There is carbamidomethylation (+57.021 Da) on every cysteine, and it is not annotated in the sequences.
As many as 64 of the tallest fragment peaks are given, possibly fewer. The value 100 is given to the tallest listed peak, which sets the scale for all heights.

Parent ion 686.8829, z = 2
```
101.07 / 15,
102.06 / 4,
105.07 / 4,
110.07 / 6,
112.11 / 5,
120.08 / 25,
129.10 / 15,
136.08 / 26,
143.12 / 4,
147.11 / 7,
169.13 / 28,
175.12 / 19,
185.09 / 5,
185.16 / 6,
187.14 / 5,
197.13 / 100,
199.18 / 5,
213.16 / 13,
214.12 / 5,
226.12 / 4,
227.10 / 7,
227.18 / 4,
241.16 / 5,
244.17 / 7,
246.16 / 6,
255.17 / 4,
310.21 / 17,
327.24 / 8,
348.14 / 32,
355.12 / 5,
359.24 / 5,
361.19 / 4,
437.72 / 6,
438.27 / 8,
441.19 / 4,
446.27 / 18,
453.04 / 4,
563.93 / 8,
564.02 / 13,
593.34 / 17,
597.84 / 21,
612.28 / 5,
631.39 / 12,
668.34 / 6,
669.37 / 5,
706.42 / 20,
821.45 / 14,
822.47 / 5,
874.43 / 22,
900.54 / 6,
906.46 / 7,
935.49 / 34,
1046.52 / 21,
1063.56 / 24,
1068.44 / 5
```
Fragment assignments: y1 +K 147.11 | y2 +P 244.17 | y11 1063.56 | b2 +LV 213.16 | b3 +P 310.21 | b5 +AG 438.27 | b10 935.49 | y1-H2O 129.10 | y11-NH3 1046.52 | a2 185.16 | Imm-E 102.06
Interpretation: LVPAGEAAPEPPPK
Confidence: 0.90
Mods: none
Chemical formula: C63H101N15O19
Calculated monoisotopic mass: 1371.7398 Da
Intensity explained: 23%
From protein: Exocyst complex component 3-like 2 (Exoc3l2, D3YUP5)
Stretches of unproven order: L1-V2, A4-G5, E6-E10

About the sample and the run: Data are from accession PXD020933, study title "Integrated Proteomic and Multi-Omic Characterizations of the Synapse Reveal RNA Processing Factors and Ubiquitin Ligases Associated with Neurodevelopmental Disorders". Species in the dataset: Homo sapiens and Mus musculus. Recorded for this sample: strain: hiPSC-derived induced neurons; material: induced neurons; time: 3 weeks; extract: postsynaptic density fraction. Digest: trypsin. The fragmentation method was HCD, and the measurements were made on Q Exactive.